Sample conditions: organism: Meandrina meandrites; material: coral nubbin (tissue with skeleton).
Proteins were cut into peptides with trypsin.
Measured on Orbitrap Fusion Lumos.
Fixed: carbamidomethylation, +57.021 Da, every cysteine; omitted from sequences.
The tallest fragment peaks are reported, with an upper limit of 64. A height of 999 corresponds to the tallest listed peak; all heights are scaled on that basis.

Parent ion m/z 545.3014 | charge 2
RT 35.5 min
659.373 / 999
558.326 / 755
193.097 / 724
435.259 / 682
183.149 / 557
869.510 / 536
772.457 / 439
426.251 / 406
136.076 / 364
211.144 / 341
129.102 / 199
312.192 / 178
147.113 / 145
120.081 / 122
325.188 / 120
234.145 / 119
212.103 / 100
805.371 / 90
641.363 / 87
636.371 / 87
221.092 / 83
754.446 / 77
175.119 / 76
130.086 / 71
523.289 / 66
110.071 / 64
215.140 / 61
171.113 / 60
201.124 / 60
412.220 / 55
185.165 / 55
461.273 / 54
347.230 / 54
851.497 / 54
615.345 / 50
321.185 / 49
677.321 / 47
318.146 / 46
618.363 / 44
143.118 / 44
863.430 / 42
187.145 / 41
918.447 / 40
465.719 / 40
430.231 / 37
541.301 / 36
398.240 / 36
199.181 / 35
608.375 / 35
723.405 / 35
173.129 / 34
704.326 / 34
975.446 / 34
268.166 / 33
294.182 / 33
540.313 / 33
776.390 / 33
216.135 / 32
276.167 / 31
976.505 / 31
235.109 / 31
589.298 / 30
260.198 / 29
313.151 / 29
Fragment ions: y1-H2O (129.102), y1-NH3 (130.086), imm(Y) (136.076), y1 (147.113), internal LS-CO (173.129), internal PL-CO (183.149), internal LT-CO (187.145), a2 (193.097), internal LS (201.124), internal PL (211.144), internal PN (212.103), internal LT (215.140), y2-H2O (216.135), b2 (221.092), y2 (234.145), internal PLT-H2O (294.182), internal PLT (312.192), internal TPN (313.151), b3 (318.146), y6-H2O++ (321.185), internal PNL (325.188), y3 (347.230), internal PNLS (412.220), y8-H2O++ (426.251), y8++ (435.259), y4 (461.273), internal PLTPN (523.289), y5-H2O (540.313), y5-NH3 (541.301), y5 (558.326), internal PLTPNL (636.371), y6-H2O (641.363), y6 (659.373), y7-H2O (754.446), y7 (772.457), y8-H2O (851.497), y8 (869.510)
Potential peptides:
1. GYPLTPNLSK (0.99)
Mods: none | Chemical formula: C50H80N12O15 | Theoretical neutral mass: 1088.5866 Da | Error: +1.5 ppm | Share of listed intensity explained: 86% | Bonds covered: 8 of 9 | Order not fixed by the main ion series: G1-Y2